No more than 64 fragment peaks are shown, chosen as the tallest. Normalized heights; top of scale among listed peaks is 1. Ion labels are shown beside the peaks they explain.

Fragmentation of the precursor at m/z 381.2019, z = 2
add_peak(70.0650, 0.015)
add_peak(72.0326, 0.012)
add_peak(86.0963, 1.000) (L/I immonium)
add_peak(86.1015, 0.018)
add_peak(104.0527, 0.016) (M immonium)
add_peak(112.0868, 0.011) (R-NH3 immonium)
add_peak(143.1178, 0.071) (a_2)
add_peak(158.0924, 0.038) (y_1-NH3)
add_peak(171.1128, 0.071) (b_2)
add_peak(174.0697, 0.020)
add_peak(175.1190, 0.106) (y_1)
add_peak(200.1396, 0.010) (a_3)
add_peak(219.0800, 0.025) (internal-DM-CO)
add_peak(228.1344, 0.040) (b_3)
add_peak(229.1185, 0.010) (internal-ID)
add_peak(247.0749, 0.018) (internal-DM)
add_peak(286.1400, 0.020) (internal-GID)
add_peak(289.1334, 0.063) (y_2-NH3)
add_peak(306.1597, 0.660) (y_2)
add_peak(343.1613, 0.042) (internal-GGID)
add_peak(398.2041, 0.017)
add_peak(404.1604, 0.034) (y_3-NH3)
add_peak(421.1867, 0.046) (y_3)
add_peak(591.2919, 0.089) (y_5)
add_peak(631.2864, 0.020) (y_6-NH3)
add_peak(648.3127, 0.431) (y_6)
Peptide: IGGIDMR, very strong, 99%
Modified residues: none | Elemental formula: C31H56N10O10S | Calculated monoisotopic mass: 760.3902 Da | Mass error: -1.2 ppm | Share of listed intensity explained: 97% | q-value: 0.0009 | From protein: DEAD-box ATP-dependent RNA helicase 35 (RH35, Q9LU46) | Protein positions: 263-269 | Organism: Arabidopsis thaliana | Measured neutral mass: 760.389 Da | Specificity: one end was not made by the enzyme

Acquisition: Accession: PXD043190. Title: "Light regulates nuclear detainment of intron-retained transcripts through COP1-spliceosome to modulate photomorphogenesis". organism=Arabidopsis thaliana. Sample details: genotype: DCS2 overexpression (YFP tag); treatment: immunoprecipitation bait DCS2 (YFP tag). Digestion was done with trypsin. Acquisition: HCD on Orbitrap Fusion.